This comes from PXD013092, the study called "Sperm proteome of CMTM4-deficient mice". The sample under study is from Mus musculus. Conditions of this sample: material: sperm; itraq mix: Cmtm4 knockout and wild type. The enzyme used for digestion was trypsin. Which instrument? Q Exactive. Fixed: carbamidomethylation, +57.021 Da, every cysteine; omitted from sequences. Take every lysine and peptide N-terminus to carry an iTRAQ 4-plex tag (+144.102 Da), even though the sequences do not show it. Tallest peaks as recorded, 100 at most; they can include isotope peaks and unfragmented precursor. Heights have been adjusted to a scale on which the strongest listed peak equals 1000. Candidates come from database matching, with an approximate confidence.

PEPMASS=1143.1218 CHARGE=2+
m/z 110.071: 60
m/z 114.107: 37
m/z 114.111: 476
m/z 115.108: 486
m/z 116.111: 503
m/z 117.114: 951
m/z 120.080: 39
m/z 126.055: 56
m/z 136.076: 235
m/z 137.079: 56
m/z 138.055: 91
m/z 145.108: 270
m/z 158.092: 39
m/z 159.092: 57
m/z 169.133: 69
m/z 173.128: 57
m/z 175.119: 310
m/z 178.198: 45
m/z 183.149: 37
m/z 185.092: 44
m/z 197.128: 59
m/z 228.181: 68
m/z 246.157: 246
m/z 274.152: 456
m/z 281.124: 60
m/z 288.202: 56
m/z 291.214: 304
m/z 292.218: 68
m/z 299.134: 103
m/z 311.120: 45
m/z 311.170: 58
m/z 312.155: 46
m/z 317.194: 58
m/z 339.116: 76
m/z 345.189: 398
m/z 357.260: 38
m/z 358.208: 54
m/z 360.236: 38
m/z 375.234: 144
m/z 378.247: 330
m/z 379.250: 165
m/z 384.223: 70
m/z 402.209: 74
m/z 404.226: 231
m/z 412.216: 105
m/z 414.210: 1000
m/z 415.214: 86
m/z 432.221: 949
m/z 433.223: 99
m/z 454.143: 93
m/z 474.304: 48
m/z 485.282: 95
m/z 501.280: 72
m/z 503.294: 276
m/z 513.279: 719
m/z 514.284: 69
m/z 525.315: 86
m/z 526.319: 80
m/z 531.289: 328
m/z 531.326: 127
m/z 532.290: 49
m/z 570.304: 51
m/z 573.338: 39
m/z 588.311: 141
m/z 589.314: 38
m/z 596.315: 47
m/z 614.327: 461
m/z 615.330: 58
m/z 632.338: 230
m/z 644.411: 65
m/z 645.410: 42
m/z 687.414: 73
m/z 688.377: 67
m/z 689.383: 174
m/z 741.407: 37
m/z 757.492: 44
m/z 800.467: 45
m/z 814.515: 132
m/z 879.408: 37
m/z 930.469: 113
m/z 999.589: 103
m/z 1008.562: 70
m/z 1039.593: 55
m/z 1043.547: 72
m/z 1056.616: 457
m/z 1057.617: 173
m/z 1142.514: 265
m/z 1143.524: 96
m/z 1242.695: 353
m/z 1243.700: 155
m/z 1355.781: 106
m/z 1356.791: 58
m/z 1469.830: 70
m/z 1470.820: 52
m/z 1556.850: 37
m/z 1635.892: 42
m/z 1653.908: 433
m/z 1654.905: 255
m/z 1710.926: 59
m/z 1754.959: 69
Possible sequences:
* EASVTPSNLWGGQGLLGVSIR, probability 99%
Mods: only the fixed ones
Mass error: -0.3 ppm
Bond coverage: 19 of 20
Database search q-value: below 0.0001
Source protein: Golgi reassembly-stacking protein 2 (Gorasp2, Q99JX3)
Measured neutral mass: 2284.229 Da
Residues whose order the peaks leave open: G12-Q13
Peak identities: 414.210 (b3-H2O), 117.114 (reporter), 432.221 (b3), 513.279 (b4-H2O), 116.111 (reporter), 115.108 (reporter), 114.111 (reporter), 614.327 (b5-H2O), 1056.616 (y11), 274.152 (b1), 1653.908 (y16), 345.189 (b2), 1242.695 (y12), 531.289 (b4), 175.119 (y1), 503.294 (a4), 145.108 (intact tag), 1654.905 (y16 isotope), 246.157 (a1), 404.226 (a3), 632.338 (b5), 1057.617 (y11 isotope), 1243.700 (y12 isotope), 375.234 (y3), 814.515 (y8), 531.326 (y5), 930.469 (b8), 1355.781 (y13), 412.216 (int. PSNL), 299.134 (int. PSN), 999.589 (y10), 433.223 (b3 isotope), 415.214 (b3-H2O isotope), 1043.547 (b9), 1469.830 (y14), 514.284 (b4-H2O isotope), 1754.959 (y17), 644.411 (y6), 281.124 (int. PSN-H2O), 615.330 (b5-H2O isotope), 317.194 (a2), 1356.791 (y13 isotope), 159.092 (W immonium), 288.202 (y2), 1039.593 (y11-NH3), 358.208 (y3-NH3), 532.290 (b4 isotope), 474.304 (y4), 757.492 (y7), 185.092 (int. PS), 645.410 (y6 isotope), 1635.892 (y16-H2O), 158.092 (y1-NH3), 114.107 (reporter), 1556.850 (y15)